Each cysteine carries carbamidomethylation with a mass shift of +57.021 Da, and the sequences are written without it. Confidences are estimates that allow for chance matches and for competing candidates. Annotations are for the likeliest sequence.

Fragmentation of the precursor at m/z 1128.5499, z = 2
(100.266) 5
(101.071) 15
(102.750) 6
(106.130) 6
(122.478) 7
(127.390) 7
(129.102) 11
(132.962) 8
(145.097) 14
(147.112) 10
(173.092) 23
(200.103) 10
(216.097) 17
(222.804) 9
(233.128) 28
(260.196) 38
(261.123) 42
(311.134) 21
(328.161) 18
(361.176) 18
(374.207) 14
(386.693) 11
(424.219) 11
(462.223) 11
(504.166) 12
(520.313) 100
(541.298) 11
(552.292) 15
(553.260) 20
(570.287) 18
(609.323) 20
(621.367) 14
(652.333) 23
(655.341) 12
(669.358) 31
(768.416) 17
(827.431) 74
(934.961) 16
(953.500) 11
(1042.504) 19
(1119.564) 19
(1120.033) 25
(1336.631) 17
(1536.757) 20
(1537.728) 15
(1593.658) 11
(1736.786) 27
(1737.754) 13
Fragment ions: y1 +K at 147.112, y2 +I at 260.196, y4 +PY at 520.313, y5 +T at 621.367, y11 at 1336.631, y13 +SI at 1536.757, y16^2 +GQF at 934.961, y18^2 +SQ at 1042.504, b2 +TA at 173.092, b16 at 1736.786, y1-18 at 129.102, a2 at 145.097, parent-17^2 at 1120.033, internal PYI at 374.207, imm Q at 101.071
Potential peptides:
  TASQGQFSITDRDNNTPYIK - 0.90
Modified residues: none | Calculated monoisotopic mass: 2255.0818 Da | Explained intensity: 39% | Source protein: Periplasmic protein (VC_A0167, Q9KMZ9) | Location: 229-248 | Taxon: Vibrio cholerae | Precursor neutral mass: 2255.085 Da

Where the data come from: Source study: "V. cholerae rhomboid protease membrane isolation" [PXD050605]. Material from Vibrio cholerae O1 biovar El Tor str. N16961 was analysed. Conditions of this sample: strain: N16961; material: membrane fraction; fraction: gel band 10. Proteins were cut into peptides with trypsin. Acquisition was done on Orbitrap Fusion Lumos.